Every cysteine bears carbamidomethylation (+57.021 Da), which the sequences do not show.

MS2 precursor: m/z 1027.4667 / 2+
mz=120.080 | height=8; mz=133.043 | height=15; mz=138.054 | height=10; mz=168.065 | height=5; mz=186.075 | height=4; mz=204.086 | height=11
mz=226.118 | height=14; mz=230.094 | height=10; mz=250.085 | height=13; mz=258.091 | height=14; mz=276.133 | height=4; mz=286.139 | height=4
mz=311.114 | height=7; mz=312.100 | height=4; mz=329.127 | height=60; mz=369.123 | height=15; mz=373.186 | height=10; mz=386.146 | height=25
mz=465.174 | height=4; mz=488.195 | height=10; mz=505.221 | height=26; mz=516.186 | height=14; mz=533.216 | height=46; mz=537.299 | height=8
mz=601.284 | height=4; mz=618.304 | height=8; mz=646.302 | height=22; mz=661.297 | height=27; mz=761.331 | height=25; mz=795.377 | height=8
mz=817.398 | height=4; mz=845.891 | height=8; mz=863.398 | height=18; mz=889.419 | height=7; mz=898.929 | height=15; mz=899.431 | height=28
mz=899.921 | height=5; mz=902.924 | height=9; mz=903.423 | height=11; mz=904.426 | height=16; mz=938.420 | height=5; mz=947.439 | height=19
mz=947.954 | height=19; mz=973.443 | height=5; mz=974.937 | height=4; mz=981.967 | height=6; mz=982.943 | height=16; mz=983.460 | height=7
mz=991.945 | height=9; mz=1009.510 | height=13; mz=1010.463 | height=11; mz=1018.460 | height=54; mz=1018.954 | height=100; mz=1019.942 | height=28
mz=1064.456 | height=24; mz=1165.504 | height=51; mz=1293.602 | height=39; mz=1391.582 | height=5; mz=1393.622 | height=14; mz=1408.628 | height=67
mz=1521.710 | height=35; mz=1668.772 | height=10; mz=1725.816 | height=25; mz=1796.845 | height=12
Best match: CPAGFIDKTCSRPVTNCA [high, 99%]
Elemental formula: C84H136N26O28S3; Monoisotopic mass: 2052.9180 Da; Precursor mass error: +0.4 ppm; Bond coverage: 16 of 17; Organism: Homo sapiens; Observed mass: 2052.919 Da; Stretches of unproven order: P13-V14
Fragment matches: 120.080 [imm(F)]; 133.043 [a1+]; 226.118 [internal-PAG]; 230.094 [a2+]; 250.085 [y2+]; 258.091 [b2+]; 276.133 [internal-AGF]; 311.114 [b3-H2O+]; 329.127 [b3+]; 373.186 [internal-PAGF]; 386.146 [b4+]; 465.174 [y4+]; 505.221 [a5+]; 533.216 [b5+]; 618.304 [a6+]; 646.302 [b6+]; 661.297 [y6+]; 761.331 [b7+]; 795.377 [b14++]; 817.398 [y7+]; 845.891 [b15++]; 863.398 [y15++]; 889.419 [b8+]; 898.929 [y16++]; 899.431 [y16++ M+1]; 902.924 [b16++]; 903.423 [b16++ M+1]; 904.426 [y8+]; 947.439 [y17++]; 973.443 [b9-NH3+]; 982.943 [b17++]; 1018.460 [parent-H2O++]; 1018.954 [parent-NH3++]; 1064.456 [y9+]; 1165.504 [y10+]; 1293.602 [y11+]; 1391.582 [y12-NH3+]; 1393.622 [b12+]; 1408.628 [y12+]; 1521.710 [y13+]; 1668.772 [y14+]; 1725.816 [y15+]; 1796.845 [y16+]

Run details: Taxonomy: Homo sapiens. Fragmentation used: HCD.